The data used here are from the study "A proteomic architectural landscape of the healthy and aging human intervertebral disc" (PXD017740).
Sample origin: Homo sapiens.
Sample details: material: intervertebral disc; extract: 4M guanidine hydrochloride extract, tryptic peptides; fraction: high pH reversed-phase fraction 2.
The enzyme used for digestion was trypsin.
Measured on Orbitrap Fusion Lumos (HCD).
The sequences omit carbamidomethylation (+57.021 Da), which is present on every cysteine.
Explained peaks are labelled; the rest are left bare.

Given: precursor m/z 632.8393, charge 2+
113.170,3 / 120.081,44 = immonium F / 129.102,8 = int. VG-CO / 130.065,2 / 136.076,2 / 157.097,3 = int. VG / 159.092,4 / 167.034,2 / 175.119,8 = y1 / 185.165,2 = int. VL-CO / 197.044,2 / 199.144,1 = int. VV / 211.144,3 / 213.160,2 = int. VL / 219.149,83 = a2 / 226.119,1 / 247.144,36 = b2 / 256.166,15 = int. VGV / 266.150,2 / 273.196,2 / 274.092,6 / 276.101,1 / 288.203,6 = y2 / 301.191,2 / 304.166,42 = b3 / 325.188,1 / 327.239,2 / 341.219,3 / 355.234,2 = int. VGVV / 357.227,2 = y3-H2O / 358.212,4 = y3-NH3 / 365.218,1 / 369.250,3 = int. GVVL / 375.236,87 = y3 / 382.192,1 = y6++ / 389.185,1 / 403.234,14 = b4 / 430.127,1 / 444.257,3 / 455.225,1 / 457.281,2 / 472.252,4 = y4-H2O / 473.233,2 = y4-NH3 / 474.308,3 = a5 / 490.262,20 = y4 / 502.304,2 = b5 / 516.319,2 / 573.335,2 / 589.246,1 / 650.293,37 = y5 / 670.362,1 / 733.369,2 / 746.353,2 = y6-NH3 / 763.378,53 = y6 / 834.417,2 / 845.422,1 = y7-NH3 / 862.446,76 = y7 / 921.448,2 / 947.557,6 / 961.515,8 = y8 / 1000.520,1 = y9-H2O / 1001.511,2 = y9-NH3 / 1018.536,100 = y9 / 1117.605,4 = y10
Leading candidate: FVGVVLCN(deam)SLR, firm, 99%
Modified residues: deamidation on N8 | Formula: C56H93N15O16S | Precursor mass error: -0.4 ppm | Intensity explained: 91% | Backbone bonds with an ion: 10 of 10 | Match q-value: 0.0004 | From protein: Fibronectin type III domain-containing protein 1 (FNDC1, Q4ZHG4) | Organism: Homo sapiens | Precursor neutral mass: 1263.664 Da | Order taken from the database: none